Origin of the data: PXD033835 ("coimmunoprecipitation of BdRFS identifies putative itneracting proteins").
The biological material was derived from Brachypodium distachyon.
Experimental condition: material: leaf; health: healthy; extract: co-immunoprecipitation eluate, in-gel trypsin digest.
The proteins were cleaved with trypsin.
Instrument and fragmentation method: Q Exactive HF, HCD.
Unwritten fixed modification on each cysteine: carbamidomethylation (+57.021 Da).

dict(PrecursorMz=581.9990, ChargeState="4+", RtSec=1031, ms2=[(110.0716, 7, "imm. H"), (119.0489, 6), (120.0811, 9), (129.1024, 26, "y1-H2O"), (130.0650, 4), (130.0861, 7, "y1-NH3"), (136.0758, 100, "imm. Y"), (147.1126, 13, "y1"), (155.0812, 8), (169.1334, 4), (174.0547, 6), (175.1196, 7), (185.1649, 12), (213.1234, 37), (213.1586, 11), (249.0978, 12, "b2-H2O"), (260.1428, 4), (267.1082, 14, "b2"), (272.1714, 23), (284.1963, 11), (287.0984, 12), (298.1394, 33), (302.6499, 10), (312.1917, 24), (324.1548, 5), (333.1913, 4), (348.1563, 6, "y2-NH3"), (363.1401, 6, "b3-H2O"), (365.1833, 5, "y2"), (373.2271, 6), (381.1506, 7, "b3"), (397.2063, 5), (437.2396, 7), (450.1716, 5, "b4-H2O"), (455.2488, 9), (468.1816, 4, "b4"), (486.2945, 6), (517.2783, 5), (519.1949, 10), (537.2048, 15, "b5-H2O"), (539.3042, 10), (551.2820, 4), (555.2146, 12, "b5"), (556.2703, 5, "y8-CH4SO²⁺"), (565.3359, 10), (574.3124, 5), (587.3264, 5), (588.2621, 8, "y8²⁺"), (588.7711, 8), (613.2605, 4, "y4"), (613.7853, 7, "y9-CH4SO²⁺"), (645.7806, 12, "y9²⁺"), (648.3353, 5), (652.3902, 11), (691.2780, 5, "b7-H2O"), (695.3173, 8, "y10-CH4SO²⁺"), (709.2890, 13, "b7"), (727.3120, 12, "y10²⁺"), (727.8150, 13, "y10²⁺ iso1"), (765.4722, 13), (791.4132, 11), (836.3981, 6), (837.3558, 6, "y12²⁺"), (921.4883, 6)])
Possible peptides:
- EHNSSPGYYDGRYWTM[Oxidation]W[Dioxidation]K | 80%
- EHNSSPGYYDGRYW[Dioxidation]TM[Oxidation]WK | 5%
Localization is not certain.